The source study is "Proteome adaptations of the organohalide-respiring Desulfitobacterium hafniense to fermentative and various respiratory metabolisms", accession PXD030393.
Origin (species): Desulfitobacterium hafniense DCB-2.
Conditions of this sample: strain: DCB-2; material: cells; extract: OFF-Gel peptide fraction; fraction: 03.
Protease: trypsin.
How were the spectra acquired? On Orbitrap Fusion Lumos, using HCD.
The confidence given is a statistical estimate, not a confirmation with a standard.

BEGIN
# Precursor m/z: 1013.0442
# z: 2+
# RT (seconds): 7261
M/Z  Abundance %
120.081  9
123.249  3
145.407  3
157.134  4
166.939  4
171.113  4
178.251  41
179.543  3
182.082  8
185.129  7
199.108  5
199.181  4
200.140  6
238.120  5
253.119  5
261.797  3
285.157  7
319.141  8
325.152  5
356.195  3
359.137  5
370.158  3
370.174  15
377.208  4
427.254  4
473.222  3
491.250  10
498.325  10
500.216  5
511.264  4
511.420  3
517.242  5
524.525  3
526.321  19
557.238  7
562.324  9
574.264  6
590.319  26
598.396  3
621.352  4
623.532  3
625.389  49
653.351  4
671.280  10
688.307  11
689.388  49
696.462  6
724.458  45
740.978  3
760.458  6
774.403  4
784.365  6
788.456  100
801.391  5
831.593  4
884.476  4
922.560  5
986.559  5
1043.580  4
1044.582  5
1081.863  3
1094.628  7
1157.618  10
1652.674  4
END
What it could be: {"[TMT6plex]-M[Oxidation]NVVVPTGNFGNILAAY": "almost certain, 99%"}
Modified residues: a TMT 6/10/11-plex tag on the N-terminus and oxidation on M1 | Elemental formula: C89[13C]4H146N21[15N]O26S | Share of listed intensity explained: 65% | Bonds covered: 10 of 16 | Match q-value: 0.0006 | Observed mass: 2024.074 Da
Explained peaks:
* 120.081 = F immonium
* 182.082 = y1
* 253.119 = y2
* 285.157 = int. GNI
* 319.141 = int. GNF
* 370.174 = int. PTGN
* 377.208 = b1
* 427.254 = b2-64
* 491.250 = b2
* 517.242 = int. PTGNF
* 526.321 = b3-64
* 562.324 = a3
* 574.264 = int. PTGNFG
* 590.319 = b3
* 625.389 = b4-64
* 689.388 = b4
* 724.458 = b5-64
* 760.458 = a5
* 788.456 = b5
* 922.560 = b7-64
* 986.559 = b7
* 1043.580 = b8
* 1044.582 = b8 M+1
* 1157.618 = b9